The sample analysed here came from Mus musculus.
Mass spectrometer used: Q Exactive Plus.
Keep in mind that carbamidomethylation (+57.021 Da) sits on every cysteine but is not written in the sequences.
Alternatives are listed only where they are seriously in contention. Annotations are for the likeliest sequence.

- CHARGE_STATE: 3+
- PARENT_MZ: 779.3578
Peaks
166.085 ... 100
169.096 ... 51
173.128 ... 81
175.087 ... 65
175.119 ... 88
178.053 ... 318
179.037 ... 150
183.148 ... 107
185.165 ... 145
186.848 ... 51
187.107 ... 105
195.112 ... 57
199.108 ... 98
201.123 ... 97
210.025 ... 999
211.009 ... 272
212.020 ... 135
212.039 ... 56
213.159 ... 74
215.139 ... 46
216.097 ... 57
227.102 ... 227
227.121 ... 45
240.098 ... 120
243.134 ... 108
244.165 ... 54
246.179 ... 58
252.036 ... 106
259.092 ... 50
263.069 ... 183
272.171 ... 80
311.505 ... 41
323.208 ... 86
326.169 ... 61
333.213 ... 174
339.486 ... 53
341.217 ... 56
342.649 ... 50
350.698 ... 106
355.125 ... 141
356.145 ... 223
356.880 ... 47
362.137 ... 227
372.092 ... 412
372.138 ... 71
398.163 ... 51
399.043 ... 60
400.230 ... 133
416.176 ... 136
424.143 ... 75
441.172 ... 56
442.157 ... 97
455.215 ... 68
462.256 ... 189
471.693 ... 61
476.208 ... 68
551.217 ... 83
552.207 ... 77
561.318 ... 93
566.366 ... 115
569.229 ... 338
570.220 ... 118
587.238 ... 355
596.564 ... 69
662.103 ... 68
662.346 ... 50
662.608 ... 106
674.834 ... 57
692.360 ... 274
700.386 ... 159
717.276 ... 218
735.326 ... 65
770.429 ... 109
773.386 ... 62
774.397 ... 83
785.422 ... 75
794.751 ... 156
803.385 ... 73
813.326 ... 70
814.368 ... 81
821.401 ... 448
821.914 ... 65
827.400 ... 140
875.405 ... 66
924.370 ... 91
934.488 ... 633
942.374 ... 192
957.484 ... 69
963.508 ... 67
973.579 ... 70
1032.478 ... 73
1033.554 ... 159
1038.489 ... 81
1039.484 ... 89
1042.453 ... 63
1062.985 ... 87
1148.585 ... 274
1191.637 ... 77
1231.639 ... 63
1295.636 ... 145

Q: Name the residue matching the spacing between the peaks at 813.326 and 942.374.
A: The match is glutamate (E): gap 129.048, residue mass 129.043.

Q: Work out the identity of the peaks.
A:
- y2, 246.18
- y3, 333.21
- y4, 462.26
- y5, 561.32
- y6, 692.36
- y7, 821.40
- y8, 934.49
- y9, 1033.55
- y10, 1148.59
- y11, 1295.64
- y15++, 875.41
- b5, 587.24
- b7, 813.33
- b8, 942.37
- y7-H2O, 803.39
- b2-NH3, 240.10
- b3-NH3, 355.13
- b4-H2O, 441.17
- b4-NH3, 442.16
- b5-H2O, 569.23
- b5-NH3, 570.22
- b8-H2O, 924.37
- internal PEE, 356.15
- internal VM[Oxidation]D, 362.14
- internal PEEV, 455.22
- internal PEEVM[Oxidation]D, 717.28

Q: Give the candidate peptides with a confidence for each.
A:
  QQDSQPEEVM[Oxidation]DVLEMVESVK [confident, 99%]

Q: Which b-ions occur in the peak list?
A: b5, b7 and b8.

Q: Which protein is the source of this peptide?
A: Pinin (Pnn, O35691), residues 377 to 396.